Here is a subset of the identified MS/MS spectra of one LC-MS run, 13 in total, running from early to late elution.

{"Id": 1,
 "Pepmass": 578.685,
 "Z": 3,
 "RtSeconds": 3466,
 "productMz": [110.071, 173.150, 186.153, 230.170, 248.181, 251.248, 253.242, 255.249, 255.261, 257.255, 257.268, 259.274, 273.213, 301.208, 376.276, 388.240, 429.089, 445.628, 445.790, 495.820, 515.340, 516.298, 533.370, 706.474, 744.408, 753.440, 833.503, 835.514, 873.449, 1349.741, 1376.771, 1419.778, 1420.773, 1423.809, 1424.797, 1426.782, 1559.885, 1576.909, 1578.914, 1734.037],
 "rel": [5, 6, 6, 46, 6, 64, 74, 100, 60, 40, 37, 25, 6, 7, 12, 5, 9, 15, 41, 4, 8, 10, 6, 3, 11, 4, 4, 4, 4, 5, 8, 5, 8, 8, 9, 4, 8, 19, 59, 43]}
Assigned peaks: cleaved tag 230.170, parent 1734.037, y1 376.276, b5 744.408, b3 516.298, b1 301.208, a1 273.213, b2 388.240, b6 873.449, y4^2 495.820
Ranked matches:
1) [TMT6plex]-ASQIDEQK[TMT6plex]K[TMT6plex]	90%
Formula: C67[13C]12H135N16[15N]3O23
Calculated mass: 1733.0292 Da
Taxon: Cyprinodon variegatus
Residues the ladder does not order: I4-D5, Q7-K8

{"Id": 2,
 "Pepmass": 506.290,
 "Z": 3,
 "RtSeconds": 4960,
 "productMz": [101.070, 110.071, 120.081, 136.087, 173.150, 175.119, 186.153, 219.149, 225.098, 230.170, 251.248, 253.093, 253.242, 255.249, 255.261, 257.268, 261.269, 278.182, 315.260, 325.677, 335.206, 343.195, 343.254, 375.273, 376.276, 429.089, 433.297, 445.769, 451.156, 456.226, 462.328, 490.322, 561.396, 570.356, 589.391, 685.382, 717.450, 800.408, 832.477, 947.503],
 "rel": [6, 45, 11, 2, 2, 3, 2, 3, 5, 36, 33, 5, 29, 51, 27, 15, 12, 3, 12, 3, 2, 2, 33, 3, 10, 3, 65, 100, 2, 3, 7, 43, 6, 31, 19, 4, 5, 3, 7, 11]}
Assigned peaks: y2 433.297, immonium H 110.071, b2 490.322, cleaved tag 230.170, b1 343.254, y3 570.356, b3 589.391, a1 315.260, immonium F 120.081, b6 947.503, y1 376.276, b5 832.477, a2 462.328, immonium Q 101.070, a3 561.396, internal DH 253.093, b4 717.450, internal DH-CO 225.098, y4 685.382, y5 800.408, y6-NH3^2 456.226, y4^2 343.195
Ranked matches:
1) [TMT6plex]-LFVQDDHGK[TMT6plex]	99%
Formula: C63[13C]8H111N15[15N]2O19
Calculated mass: 1515.8451 Da
Taxon: Cyprinodon variegatus
Residues the ladder does not order: none

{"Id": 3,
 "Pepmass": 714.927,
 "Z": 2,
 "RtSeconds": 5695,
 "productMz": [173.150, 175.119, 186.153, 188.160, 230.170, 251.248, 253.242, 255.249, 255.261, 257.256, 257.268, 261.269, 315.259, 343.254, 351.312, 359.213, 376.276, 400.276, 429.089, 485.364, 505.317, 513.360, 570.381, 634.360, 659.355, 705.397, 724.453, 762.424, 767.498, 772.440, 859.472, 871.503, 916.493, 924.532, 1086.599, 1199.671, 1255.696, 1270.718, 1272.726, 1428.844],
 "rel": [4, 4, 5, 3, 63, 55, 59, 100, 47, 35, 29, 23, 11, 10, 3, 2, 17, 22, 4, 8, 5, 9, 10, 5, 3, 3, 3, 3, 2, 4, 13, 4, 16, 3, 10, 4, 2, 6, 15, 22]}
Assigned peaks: cleaved tag 230.170, parent 1428.844, b2 400.276, y1 376.276, y7 916.493, y6 859.472, a1 315.259, y9 1086.599, b4 570.381, b1 343.254, b3 513.360, a3 485.364, y3 634.360, y2 505.317, y5 762.424, b8 924.532, b6 724.453, y4 705.397
Ranked matches:
1) [TMT6plex]-LGLGPGAEEK[TMT6plex]	99%
Formula: C58[13C]8H111N13[15N]2O19
Calculated mass: 1427.8390 Da
Taxon: Cyprinodon variegatus
Residues the ladder does not order: none

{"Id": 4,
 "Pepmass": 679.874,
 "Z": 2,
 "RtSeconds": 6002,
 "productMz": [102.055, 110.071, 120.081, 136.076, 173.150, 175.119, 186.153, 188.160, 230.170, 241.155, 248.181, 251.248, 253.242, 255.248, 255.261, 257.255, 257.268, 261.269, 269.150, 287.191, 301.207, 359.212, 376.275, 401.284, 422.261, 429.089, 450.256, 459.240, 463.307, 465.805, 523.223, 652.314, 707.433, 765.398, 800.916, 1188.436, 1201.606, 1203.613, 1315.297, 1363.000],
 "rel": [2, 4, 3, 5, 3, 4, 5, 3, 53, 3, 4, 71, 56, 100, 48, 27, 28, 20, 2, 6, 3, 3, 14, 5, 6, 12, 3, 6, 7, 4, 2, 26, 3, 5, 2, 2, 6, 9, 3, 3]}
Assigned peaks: cleaved tag 230.170, b4 652.314, y1 376.275, y2 463.307, a2 422.261, b1 287.191, immonium Y 136.076, b5 765.398, y4 707.433, b2 450.256
Ranked matches:
1) [TMT6plex]-GYSDLMSK[TMT6plex]	90%
Formula: C54[13C]8H101N11[15N]2O18S
Calculated mass: 1357.7317 Da
Taxon: Cyprinodon variegatus
Residues the ladder does not order: S3-D4

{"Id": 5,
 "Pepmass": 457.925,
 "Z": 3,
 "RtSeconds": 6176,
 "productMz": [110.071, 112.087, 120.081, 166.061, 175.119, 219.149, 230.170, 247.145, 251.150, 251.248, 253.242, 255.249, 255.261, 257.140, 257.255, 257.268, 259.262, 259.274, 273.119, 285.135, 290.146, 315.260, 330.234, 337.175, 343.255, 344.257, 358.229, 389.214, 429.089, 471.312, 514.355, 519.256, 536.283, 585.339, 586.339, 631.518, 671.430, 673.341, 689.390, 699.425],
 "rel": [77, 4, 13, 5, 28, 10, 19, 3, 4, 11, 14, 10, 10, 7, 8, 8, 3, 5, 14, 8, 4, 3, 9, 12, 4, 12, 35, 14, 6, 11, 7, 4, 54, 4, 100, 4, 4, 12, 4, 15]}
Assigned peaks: b3 586.339, immonium H 110.071, y4 536.283, b1 358.229, y1 175.119, cleaved tag 230.170, b4 699.425, y3 389.214, y2-NH3 273.119, immonium F 120.081, y5 673.341, y5^2 337.175, b2 471.312, internal FV-CO 219.149, a1 330.234, internal HF 285.135, internal HF-CO 257.140, y4-NH3 519.256, a4 671.430, y2 290.146, internal LH 251.150, immonium R-NH3 112.087, internal FV 247.145
Ranked matches:
1) [TMT6plex]-QLDLHFVDR	99%
Formula: C59[13C]4H99N16[15N]O17
Calculated mass: 1370.7509 Da
Residues the ladder does not order: none

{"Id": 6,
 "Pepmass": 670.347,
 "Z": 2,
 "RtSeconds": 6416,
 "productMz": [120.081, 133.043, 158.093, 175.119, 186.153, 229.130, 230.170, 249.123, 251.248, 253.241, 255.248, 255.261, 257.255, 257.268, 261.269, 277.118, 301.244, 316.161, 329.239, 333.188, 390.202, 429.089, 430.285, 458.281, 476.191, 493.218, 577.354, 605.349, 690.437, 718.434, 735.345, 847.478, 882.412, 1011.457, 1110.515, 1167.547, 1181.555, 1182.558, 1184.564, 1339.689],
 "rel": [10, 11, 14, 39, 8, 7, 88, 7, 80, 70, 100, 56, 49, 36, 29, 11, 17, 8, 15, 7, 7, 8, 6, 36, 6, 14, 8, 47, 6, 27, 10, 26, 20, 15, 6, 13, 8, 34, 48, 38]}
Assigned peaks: cleaved tag 230.170, b3 605.349, y1 175.119, parent 1339.689, b2 458.281, b4 718.434, b5 847.478, y7 882.412, a1 301.244, b1 329.239, y8 1011.457, y4 493.218, y1-NH3 158.093, immonium C(cam) 133.043, y6 735.345, immonium F 120.081, y3-NH3 316.161, a3 577.354, y3 333.188, internal EFL 390.202, y2-NH3 229.130, y4-NH3 476.191, a2 430.285, a4 690.437
Ranked matches:
1) [TMT6plex]-VEFLEC[Carbamidomethyl]SAR	99%
Formula: C55[13C]4H95N14[15N]O18S
Calculated mass: 1338.6805 Da
Taxon: Cyprinodon variegatus
Residues the ladder does not order: S7-A8

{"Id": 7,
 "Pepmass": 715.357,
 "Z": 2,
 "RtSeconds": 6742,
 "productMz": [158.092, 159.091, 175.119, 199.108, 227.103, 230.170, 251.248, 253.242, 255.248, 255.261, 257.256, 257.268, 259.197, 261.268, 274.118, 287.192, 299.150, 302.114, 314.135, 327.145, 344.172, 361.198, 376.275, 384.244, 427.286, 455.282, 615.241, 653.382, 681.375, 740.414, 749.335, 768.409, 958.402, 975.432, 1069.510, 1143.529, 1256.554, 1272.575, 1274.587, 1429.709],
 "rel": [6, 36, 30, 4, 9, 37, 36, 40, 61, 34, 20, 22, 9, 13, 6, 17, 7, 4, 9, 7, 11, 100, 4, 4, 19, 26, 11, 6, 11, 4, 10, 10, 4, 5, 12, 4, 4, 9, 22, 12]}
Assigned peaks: y2 361.198, cleaved tag 230.170, immonium W 159.091, y1 175.119, b3 455.282, a3 427.286, b1 287.192, parent 1429.709, b8 1069.510, y2-NH3 344.172, b5 681.375, internal PESWD 615.241, b6 768.409, y5 749.335, internal PES 314.135, internal PE 227.103, a1 259.197, a5 653.382, y1-NH3 158.092, internal SW 274.118, y7 975.432, internal PE-CO 199.108, a6 740.414, b2 384.244, internal WD 302.114, y9 1143.529, y7-NH3 958.402
Ranked matches:
1) [TMT6plex]-GPAPESWDWR	99%
Formula: C63[13C]4H93N16[15N]O18
Calculated mass: 1428.6989 Da
Residues the ladder does not order: P4-E5, W7-D8

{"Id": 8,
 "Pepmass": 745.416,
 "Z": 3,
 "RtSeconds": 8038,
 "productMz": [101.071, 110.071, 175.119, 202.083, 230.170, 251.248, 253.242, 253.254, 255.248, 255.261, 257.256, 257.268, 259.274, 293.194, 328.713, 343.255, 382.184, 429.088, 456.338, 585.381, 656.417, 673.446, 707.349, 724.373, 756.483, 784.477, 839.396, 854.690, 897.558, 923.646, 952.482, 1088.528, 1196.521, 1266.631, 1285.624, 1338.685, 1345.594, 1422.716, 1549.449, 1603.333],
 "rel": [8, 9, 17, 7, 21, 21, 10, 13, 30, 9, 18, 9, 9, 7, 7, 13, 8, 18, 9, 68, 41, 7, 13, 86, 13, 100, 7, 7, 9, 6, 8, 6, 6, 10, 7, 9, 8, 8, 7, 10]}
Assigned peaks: b5 784.477, y6 724.373, b3 585.381, b4 656.417, cleaved tag 230.170, y1 175.119, a5 756.483, y6-NH3 707.349, b1 343.255, y12 1266.631, immonium H 110.071, b2 456.338, b6 897.558, y8 952.482, y3-NH3 382.184, immonium Q 101.071, y7 839.396, internal SGG 202.083
Ranked matches:
1) [TMT6plex]-LLEAQIASGGIIDPVESHR	99%
Formula: C95[13C]4H165N26[15N]O31
Calculated mass: 2233.2269 Da
Taxon: Cyprinodon variegatus
Residues the ladder does not order: S8-I11, P14-H18

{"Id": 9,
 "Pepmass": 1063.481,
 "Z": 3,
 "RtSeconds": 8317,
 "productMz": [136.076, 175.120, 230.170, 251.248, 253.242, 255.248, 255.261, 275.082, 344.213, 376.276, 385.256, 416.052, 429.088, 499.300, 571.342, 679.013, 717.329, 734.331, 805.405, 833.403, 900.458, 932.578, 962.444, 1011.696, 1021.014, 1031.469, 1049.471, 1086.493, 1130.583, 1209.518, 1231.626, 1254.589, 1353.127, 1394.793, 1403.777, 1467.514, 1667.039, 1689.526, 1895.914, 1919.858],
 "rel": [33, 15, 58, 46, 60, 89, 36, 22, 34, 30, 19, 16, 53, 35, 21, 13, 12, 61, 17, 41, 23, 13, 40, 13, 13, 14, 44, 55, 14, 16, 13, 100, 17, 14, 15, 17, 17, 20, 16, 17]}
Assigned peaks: y11 1254.589, b5 734.331, cleaved tag 230.170, y9 1086.493, b8 1049.471, b6 833.403, b7 962.444, y4 499.300, immonium Y 136.076, internal C[Carbamidomethyl]GG 275.082, y3 385.256, a6 805.405, y1 175.120, b8-H2O 1031.469
Ranked matches:
1) [TMT6plex]-ADGC[Carbamidomethyl]TVESYTSFC[Carbamidomethyl]GGLPAPQC[Carbamidomethyl]SDNPLR	90%
Formula: C130[13C]4H207N36[15N]O47S3
Calculated mass: 3187.4212 Da
Taxon: Cyprinodon variegatus
Residues the ladder does not order: A1-T5, Y9-L16, P17-A18, P19-D23, P25-L26

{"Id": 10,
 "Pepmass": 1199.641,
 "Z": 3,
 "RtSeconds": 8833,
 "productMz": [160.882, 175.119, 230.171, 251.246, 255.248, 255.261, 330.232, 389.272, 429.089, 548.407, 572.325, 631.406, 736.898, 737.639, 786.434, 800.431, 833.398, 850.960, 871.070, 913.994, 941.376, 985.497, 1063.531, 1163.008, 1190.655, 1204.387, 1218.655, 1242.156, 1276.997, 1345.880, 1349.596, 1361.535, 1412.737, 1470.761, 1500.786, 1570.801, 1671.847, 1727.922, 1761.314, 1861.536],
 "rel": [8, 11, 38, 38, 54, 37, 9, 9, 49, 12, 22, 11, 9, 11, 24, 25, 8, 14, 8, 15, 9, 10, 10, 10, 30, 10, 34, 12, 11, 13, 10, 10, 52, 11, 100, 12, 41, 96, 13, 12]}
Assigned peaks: b10 1500.786, b12 1727.922, y13 1412.737, y16 1671.847, cleaved tag 230.171, b7 1218.655, a7 1190.655, b11^2 800.431, b4 572.325, b13^2 913.994, y15 1570.801, y1 175.119, a2 330.232
Ranked matches:
1) [TMT6plex]-GAVDEC[Carbamidomethyl]K[TMT6plex]PANVQVVTGTPEETANILAGLER	90%
Formula: C148[13C]8H260N40[15N]2O52S
Calculated mass: 3595.8922 Da
Taxon: Cyprinodon variegatus
Residues the ladder does not order: G1-D4, E5-K7, P8-N10, G16-T17, P18-E29

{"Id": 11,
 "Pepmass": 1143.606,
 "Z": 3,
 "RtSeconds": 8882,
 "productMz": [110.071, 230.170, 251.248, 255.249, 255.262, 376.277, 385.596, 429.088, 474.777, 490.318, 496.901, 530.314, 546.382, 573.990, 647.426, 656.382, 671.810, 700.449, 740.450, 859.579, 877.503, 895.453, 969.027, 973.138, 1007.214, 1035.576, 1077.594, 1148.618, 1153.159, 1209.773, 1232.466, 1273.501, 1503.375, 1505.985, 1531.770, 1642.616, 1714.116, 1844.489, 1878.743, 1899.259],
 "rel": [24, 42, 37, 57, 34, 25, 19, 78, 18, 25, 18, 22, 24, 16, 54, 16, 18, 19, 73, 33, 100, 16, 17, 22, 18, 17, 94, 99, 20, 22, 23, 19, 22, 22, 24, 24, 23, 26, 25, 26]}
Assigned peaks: b6 877.503, b9 1148.618, b8 1077.594, b5 740.450, y4 647.426, cleaved tag 230.170, y6 859.579, y1 376.277, immonium H 110.071, y3 546.382, b3 530.314, b7^2 474.777
Ranked matches:
1) [TMT6plex]-QTAPIHAEAPEFTDM[Oxidation]SVEQEILVTGIK[TMT6plex]	90%
Formula: C146[13C]8H248N34[15N]2O49S
Calculated mass: 3427.7951 Da
Taxon: Cyprinodon variegatus
Residues the ladder does not order: Q1-A3, P4-I5, P10-I21, L22-V23, G25-I26

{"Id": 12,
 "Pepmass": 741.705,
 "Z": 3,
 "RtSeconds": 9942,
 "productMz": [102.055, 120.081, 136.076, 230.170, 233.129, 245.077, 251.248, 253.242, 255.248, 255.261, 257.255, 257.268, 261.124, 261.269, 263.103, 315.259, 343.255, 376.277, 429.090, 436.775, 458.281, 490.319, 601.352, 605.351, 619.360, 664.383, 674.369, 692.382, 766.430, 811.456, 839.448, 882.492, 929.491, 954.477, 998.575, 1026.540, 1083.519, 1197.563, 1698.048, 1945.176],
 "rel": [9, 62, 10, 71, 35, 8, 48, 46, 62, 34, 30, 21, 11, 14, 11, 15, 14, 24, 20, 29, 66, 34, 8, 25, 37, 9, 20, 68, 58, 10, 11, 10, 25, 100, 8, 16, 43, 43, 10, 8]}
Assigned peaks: b6 954.477, cleaved tag 230.170, b4 692.382, b2 458.281, immonium F 120.081, y4 766.430, b8 1197.563, b7 1083.519, y3 619.360, internal PY-CO 233.129, y2 490.319, b3 605.351, y5 929.491, y1 376.277, b4-H2O 674.369, y6 1026.540, a1 315.259, b1 343.255, internal DF 263.103, internal PY 261.124, b5 839.448, immonium Y 136.076, a5 811.456, a4 664.383, immonium E 102.055, internal DE 245.077, y3-H2O 601.352
Ranked matches:
1) [TMT6plex]-IDFSFDENPYFENK[TMT6plex]	99%
Formula: C98[13C]8H149N19[15N]2O31
Calculated mass: 2222.0937 Da
Taxon: Cyprinodon variegatus
Residues the ladder does not order: none

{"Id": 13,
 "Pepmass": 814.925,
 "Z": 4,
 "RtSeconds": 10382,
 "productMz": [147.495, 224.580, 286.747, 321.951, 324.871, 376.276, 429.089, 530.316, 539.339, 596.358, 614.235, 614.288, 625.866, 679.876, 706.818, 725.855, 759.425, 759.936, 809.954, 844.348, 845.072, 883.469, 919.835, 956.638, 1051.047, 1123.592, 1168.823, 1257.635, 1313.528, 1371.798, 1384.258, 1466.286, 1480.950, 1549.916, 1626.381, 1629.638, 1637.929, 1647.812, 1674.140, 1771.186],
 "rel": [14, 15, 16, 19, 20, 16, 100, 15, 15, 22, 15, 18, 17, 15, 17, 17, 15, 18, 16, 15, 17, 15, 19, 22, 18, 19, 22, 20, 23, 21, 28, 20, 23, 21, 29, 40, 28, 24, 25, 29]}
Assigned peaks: y3 596.358, b17^2 1051.047, y1 376.276, y2 539.339, y6 883.469, b12^2 759.425, b4 530.316
Ranked matches:
1) [TMT6plex]-GAATIIFETIDREPEIDC[Carbamidomethyl]LSEAGYK[TMT6plex]	90%
Formula: C138[13C]8H232N32[15N]2O47S
Calculated mass: 3255.6739 Da
Residues the ladder does not order: G1-T4, I5-R12, E13-D17, C18-L19, S20-A22

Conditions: The sample comes from Cyprinodon variegatus. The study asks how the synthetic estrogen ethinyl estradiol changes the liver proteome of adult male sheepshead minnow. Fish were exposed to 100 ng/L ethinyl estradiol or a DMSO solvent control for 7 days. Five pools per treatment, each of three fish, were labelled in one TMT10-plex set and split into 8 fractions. Sample details: run type: fraction series; material: liver; sex: male; TMT mix: 5 ethinyl estradiol 100 ng/L pools and 5 solvent control (DMSO) pools; time: 7 days exposure. Protease for the digest: trypsin. Instrument = LTQ Orbitrap Elite.